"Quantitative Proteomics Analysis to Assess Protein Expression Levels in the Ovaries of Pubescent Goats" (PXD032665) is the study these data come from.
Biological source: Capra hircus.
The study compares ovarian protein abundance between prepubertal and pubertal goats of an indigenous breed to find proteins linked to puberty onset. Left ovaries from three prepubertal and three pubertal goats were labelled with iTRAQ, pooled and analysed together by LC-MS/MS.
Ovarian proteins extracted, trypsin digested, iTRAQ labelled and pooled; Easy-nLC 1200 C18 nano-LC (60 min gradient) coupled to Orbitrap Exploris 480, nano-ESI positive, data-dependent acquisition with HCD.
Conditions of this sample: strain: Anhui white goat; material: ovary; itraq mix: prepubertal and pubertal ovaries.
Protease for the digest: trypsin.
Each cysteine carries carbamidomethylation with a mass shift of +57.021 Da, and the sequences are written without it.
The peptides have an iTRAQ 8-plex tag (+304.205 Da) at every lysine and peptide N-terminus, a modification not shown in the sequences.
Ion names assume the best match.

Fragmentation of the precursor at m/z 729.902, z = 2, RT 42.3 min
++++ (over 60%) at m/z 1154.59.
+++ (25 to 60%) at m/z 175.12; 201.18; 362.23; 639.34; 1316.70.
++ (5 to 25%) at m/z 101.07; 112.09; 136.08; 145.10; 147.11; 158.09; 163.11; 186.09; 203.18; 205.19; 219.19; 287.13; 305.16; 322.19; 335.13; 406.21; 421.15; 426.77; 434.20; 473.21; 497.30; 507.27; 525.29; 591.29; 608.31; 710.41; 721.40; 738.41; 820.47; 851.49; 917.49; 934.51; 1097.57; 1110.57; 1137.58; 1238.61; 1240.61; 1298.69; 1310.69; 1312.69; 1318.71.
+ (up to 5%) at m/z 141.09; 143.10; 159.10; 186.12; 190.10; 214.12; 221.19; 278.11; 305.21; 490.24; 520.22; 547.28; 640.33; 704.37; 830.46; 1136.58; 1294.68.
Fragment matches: {"y_1": 175.12, "y_2": 322.19, "y_4": 507.27, "y_5": 608.31, "y_6": 721.40, "y_7": 820.47, "y_8": 934.51, "y_9": 1097.57, "b_1": 362.23, "b_2": 525.29, "b_3": 639.34, "b_4": 738.41, "b_5": 851.49, "y_1-17": 158.09, "y_2-17": 305.16, "y_4-17": 490.24, "y_5-17": 591.29, "y_6-17": 704.37, "y_8-17": 917.49, "a_2": 497.30, "a_4": 710.41, "int. GQ": 186.09, "int. NV-28": 186.12, "int. NV": 214.12, "int. YN": 278.11, "int. TGQ": 287.13, "int. TGQF": 434.20, "immonium Q": 101.07, "immonium R-17": 112.09, "immonium Y": 136.08}
Shortlist:
  GYNVLTGQFR, probability 0.99
Modifications: only the fixed ones
Chemical formula: C59[13C]7H103N18[15N]O18
Theoretical neutral mass: 1457.7934 Da
Bond coverage: 8 of 9
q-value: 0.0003
Organism: Capra hircus
Measured neutral mass: 1457.789 Da